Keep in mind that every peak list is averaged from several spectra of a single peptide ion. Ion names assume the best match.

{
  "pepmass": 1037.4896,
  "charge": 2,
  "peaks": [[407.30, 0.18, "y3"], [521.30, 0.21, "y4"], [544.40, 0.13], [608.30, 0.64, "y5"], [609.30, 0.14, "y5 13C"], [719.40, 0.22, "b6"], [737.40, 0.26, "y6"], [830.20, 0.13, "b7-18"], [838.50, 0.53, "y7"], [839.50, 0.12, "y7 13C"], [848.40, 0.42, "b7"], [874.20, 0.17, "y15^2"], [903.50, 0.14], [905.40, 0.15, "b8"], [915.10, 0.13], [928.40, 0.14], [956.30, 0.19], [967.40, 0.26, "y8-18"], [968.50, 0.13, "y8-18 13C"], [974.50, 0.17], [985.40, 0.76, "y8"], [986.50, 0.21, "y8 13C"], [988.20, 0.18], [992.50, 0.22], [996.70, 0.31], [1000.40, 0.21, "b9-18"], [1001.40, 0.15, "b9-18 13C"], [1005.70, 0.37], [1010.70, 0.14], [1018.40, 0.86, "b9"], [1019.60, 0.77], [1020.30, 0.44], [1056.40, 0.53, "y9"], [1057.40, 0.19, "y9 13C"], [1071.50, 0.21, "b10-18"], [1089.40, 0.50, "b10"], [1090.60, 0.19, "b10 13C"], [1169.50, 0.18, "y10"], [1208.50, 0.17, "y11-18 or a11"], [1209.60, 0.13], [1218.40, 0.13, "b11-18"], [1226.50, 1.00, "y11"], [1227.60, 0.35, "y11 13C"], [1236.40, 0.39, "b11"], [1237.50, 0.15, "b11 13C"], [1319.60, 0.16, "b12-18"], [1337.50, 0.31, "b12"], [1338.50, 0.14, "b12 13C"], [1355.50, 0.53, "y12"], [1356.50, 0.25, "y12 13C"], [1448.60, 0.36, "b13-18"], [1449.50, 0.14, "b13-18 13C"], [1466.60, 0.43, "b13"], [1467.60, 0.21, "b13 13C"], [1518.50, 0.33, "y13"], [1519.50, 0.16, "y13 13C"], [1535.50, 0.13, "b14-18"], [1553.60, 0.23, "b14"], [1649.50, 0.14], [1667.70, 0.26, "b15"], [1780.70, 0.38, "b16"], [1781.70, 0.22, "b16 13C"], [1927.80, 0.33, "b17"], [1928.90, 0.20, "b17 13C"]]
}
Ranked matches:
* DLVDLYEGLAM[Oxidation]TESNLM[Oxidation]K | 0.99
PTMs: oxidation on M11 and oxidation on M17
Molecular formula: C88H144N20O33S2
Monoisotopic mass: 2072.9646 Da
Explained intensity: 80%
Bond coverage: 14 of 17
Source protein: GrpE protein homolog, mitochondrial (mge1, O43047)
Protein positions: 141-158
Protein's organism: Schizosaccharomyces pombe

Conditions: The sample material stems from Schizosaccharomyces pombe. Which fragmentation method? CID. Fragments were measured at unit resolution, so match them within 0.5 m/z.